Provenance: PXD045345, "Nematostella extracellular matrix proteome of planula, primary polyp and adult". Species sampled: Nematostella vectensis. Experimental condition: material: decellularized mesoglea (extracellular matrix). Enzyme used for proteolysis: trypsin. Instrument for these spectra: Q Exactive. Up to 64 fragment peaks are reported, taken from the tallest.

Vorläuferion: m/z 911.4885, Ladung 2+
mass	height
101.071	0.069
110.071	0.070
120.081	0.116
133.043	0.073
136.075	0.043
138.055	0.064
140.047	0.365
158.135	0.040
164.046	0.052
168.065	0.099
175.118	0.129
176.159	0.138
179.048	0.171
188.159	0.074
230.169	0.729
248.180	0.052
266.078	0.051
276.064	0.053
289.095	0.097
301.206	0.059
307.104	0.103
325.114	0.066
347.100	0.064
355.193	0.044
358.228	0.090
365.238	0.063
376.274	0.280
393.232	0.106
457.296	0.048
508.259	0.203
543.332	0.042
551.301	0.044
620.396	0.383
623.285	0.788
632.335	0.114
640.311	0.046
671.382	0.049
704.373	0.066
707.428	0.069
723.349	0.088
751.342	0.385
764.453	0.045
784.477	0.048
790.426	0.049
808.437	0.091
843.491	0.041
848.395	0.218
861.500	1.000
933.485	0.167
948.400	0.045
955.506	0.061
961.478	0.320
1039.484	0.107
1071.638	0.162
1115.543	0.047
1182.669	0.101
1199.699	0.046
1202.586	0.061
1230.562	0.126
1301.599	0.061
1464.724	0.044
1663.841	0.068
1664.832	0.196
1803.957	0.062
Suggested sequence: [+229.1629]-YDDQPIPGSPFK[+229.1629]
How sure: 99%
PTMs: a TMT 6/10/11-plex tag on the N-terminus and a TMT 6/10/11-plex tag on K12; Formula: C79[13C]8H130N16[15N]2O24; Theoretical neutral mass: 1820.9714 Da; Bonds covered: 10 of 11; Protein's organism: Nematostella vectensis; Measured neutral mass: 1820.962 Da; Order not fixed by the main ion series: P10-F11
Peak annotations:
m/z 376.27: y1+ +K[+229.1629]
m/z 620.40: y3+ +PF
m/z 707.43: y4+ +S
m/z 764.45: y5+ +G
m/z 861.50: y6+ +P
m/z 1071.64: y8+ +PI
m/z 1199.70: y9+ +Q
m/z 393.23: b1+ +[+229.1629]-Y
m/z 508.26: b2+ +D
m/z 623.29: b3+ +D
m/z 751.34: b4+ +Q
m/z 848.40: b5+ +P
m/z 961.48: b6+ +I
m/z 1115.54: b8+ +PG
m/z 1202.59: b9+ +S
m/z 843.49: y6-H2O+
m/z 1182.67: y9-NH3+
m/z 365.24: a1+
m/z 723.35: a4+
m/z 933.49: a6+
m/z 355.19: IPGS internal
m/z 101.07: imm. Q
m/z 120.08: imm. F
m/z 136.08: imm. Y
m/z 230.17: whole tag